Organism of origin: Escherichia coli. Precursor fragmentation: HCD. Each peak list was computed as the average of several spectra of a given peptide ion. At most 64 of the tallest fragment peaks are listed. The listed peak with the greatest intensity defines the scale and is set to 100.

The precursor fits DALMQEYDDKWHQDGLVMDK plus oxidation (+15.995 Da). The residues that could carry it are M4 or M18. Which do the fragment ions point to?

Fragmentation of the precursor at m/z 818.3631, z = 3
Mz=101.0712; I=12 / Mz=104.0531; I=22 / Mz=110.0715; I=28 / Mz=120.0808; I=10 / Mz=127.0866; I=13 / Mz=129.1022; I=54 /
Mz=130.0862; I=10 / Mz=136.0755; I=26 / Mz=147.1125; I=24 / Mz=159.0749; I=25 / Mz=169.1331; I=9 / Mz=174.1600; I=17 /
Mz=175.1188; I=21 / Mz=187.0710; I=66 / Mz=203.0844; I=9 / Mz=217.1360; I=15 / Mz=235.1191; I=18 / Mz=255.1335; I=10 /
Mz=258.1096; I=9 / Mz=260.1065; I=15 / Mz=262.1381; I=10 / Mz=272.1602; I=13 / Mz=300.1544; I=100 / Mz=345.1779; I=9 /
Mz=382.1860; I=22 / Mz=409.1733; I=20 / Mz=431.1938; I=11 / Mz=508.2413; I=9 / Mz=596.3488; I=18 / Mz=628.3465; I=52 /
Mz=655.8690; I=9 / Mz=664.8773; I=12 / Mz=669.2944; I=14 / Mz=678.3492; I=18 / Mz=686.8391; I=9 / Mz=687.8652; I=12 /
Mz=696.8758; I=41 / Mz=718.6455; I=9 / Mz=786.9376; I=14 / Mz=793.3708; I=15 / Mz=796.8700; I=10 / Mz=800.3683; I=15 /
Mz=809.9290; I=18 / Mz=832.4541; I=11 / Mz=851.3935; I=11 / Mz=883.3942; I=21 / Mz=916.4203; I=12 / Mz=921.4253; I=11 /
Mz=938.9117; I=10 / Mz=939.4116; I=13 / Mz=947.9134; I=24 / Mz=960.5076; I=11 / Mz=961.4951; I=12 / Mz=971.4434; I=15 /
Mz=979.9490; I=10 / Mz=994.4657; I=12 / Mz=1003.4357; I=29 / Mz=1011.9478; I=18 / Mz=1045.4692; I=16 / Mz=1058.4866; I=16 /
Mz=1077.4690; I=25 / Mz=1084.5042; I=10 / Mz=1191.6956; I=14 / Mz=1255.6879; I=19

Site assignment: M18 (DALMQEYDDKWHQDGLVM[+15.9949]DK). Putting the modification on M18 matches y3 at 409.1733, y14²⁺ at 883.3942 and y15²⁺ at 947.9134; putting it on M4 does not.

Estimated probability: 99%
Explained peaks: 101.0712 (immonium Q) | 104.0531 (immonium M) | 110.0715 (immonium H) | 129.1022 (y1-H2O) | 130.0862 (y1-NH3) | 136.0755 (immonium Y) | 147.1125 (y1) | 159.0749 (a2) | 187.0710 (b2) | 258.1096 (QE internal) | 260.1065 (MQ internal) | 262.1381 (y2) | 272.1602 (a3) | 300.1544 (b3) | 345.1779 (y3-CH4SO) | 409.1733 (y3) | 431.1938 (b4) | 508.2413 (y4) | 678.3492 (y6) | 686.8391 (y11²⁺) | 718.6455 (y17³⁺) | 793.3708 (y7) | 851.3935 (y14-CH4SO²⁺) | 883.3942 (y14²⁺) | 921.4253 (y8) | 938.9117 (y15-H2O²⁺) | 939.4116 (y15-NH3²⁺) | 947.9134 (y15²⁺) | 979.9490 (y16-CH4SO²⁺) | 1003.4357 (y16-NH3²⁺) | 1011.9478 (y16²⁺) | 1045.4692 (y17-CH4SO²⁺) | 1058.4866 (y9) | 1077.4690 (y17²⁺)